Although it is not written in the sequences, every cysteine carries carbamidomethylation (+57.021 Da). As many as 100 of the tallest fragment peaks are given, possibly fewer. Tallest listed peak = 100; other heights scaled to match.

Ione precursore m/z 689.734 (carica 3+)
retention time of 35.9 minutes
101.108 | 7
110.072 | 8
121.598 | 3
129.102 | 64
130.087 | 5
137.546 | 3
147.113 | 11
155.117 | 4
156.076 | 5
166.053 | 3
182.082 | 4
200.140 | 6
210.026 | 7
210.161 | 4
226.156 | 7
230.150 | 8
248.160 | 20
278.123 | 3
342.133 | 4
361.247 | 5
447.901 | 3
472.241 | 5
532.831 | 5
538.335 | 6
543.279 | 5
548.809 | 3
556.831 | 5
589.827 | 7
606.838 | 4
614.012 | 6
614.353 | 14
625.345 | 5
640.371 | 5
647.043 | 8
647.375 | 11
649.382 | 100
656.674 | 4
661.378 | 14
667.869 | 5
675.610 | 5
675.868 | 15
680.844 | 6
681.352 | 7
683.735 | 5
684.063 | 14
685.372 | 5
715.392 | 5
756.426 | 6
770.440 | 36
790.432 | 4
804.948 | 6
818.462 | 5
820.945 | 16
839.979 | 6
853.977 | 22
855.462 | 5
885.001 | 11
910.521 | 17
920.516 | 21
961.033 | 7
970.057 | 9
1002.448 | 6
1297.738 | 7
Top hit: KVAKEVDPQGQRTIGVITK, very strong, 99%
Calculated mass: 2066.1848 Da; Cleavages seen: 9 of 18; Organism: Homo sapiens; Cleavage: one end was not made by the enzyme
Annotation: 147.113 = y1, 248.160 = y2, 361.247 = y3, 1297.738 = y12, 649.382 = y12 2+, 756.426 = y14 2+, 820.945 = y15 2+, 885.001 = y16 2+, 920.516 = y17 2+, 614.012 = y17 3+, 970.057 = y18 2+, 770.440 = b7, 853.977 = b16 2+, 910.521 = b17 2+, 961.033 = b18 2+, 129.102 = y1-H2O, 130.087 = y1-NH3, 230.150 = y2-H2O, 640.371 = y12-H2O 2+, 210.161 = b2-H2O, 538.335 = b5-H2O, 101.108 = a1, 683.735 = prec-H2O 3+, 684.063 = prec-NH3 3+, 200.140 = internal AK, 472.241 = internal KEVD

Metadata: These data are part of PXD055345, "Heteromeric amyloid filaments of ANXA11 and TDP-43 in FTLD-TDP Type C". The specimen is from Homo sapiens. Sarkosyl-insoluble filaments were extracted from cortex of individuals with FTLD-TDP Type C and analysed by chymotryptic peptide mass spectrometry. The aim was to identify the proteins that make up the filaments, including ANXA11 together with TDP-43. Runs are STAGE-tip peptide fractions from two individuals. Sample details: material: prefrontal cortex, sarkosyl-insoluble filament extract; clinical group: FTLD-TDP type C; extract: sarkosyl-insoluble, chymotrypsin digest; fraction: 4. Peptides were produced with chymotrypsin as the protease. For these measurements the instrument was Q Exactive Plus and fragmentation was done by HCD.